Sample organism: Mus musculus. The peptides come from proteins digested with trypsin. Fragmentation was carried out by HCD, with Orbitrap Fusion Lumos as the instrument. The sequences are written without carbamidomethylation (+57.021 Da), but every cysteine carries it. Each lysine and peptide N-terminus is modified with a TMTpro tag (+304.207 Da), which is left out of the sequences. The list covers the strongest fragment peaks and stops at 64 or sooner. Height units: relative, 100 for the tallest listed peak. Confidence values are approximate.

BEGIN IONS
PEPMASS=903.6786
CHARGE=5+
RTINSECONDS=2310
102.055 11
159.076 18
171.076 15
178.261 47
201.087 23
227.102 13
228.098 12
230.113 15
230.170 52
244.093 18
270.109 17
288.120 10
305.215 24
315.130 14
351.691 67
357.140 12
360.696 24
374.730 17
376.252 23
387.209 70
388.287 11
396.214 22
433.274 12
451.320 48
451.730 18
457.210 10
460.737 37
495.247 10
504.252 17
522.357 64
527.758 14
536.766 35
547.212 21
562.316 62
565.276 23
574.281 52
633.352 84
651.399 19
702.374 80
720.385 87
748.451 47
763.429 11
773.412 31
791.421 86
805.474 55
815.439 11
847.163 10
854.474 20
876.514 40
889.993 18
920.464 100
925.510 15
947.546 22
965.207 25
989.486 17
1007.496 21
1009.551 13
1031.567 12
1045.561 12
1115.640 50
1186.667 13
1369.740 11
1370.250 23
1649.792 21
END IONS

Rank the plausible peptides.
AGEASAESTGAADGAAPEEGEAKKTEAPAAAGPEAK [0.99]

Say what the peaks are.
| m/z | ion |
|---|---|
| 451.320 | y1 |
| 522.357 | y2 |
| 651.399 | y3 |
| 748.451 | y4 |
| 374.730 | y4^2 |
| 805.474 | y5 |
| 876.514 | y6 |
| 947.546 | y7 |
| 1115.640 | y9 |
| 1186.667 | y10 |
| 965.207 | y20^3 |
| 1031.567 | y23^3 |
| 376.252 | b1 |
| 433.274 | b2 |
| 562.316 | b3 |
| 633.352 | b4 |
| 720.385 | b5 |
| 791.421 | b6 |
| 920.464 | b7 |
| 1007.496 | b8 |
| 702.374 | b5-H2O |
| 773.412 | b6-H2O |
| 989.486 | b8-H2O |
| 763.429 | a6 |
| 159.076 | int. AS |
| 201.087 | int. EA |
| 227.102 | int. PE |
| 230.113 | int. ASA |
| 244.093 | int. ADG |
| 270.109 | int. EAS-H2O |
| 288.120 | int. EAS |
| 315.130 | int. GAAD |
| 102.055 | Imm-E |
| 305.215 | whole tag |

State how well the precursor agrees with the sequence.
The error is 0.0 ppm relative to the theoretical m/z of 903.6786.